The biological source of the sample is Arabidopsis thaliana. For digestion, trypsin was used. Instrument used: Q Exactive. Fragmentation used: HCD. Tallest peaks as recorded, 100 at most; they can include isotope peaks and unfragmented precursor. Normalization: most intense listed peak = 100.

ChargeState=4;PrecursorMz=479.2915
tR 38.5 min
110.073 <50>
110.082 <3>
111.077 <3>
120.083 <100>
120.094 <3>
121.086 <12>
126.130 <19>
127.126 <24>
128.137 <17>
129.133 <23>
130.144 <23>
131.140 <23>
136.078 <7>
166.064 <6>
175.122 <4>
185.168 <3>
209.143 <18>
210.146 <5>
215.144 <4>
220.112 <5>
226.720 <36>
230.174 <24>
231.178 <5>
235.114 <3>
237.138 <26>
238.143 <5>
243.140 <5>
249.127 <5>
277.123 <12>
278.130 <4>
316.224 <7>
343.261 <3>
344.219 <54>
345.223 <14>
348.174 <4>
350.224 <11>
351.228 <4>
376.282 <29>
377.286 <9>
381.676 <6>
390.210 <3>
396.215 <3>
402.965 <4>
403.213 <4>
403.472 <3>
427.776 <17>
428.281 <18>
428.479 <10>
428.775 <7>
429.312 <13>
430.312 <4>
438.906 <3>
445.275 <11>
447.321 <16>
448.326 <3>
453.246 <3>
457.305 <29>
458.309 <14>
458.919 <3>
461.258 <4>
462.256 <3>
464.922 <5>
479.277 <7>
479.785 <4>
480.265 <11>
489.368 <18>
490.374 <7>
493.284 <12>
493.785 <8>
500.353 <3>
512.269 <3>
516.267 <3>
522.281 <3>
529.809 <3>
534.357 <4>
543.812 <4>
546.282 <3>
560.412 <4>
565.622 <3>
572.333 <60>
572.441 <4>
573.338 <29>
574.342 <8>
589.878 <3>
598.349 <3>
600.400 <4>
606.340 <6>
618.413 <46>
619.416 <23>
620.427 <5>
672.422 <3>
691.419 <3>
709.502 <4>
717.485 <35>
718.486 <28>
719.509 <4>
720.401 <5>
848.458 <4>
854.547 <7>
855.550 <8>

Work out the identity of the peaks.
376.282 → y1 +K(tmt)
489.368 → y2 +L
618.413 → y3 +E
717.485 → y4 +V
854.547 → y5 +H
427.776 → y5(2+)
344.219 → b1 +(tmt)-N
457.305 → b2 +L
572.333 → b3 +D
600.400 → y3-H2O
316.224 → a1
429.312 → a2
209.143 → int VH-CO
215.144 → int EL-CO
237.138 → int VH
243.140 → int EL
249.127 → int FE-CO
277.123 → int FE
350.224 → int LVH
390.210 → int FEL
110.073 → Imm-H
120.083 → Imm-F
230.174 → cleaved tag
126.130 → reporter ion
127.126 → reporter ion
128.137 → reporter ion
129.133 → reporter ion
130.144 → reporter ion
131.140 → reporter ion
111.077 → Imm-H 13C
121.086 → Imm-F 13C
210.146 → int VH-CO 13C
231.178 → cleaved tag 13C
238.143 → int VH 13C
278.130 → int FE 13C
345.223 → b1 13C
351.228 → int LVH 13C
377.286 → y1 13C
428.281 → y5(2+) 13C
430.312 → a2 13C
458.309 → b2 13C
490.374 → y2 13C
573.338 → b3 13C
574.342 → b3 13C2
619.416 → y3 13C
620.427 → y3 13C2
718.486 → y4 13C

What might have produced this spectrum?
{"(tmt)-NLDFELVHVELK(tmt)": "99%"}

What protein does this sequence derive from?
Glutathione S-transferase F2 (GSTF2, P46422), residues 26 to 37 (other genes whose proteins hold it: 6).

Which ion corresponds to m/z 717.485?
m/z 717.485 is identified as y4, representing the last 4 residues (VELK), charge 1+.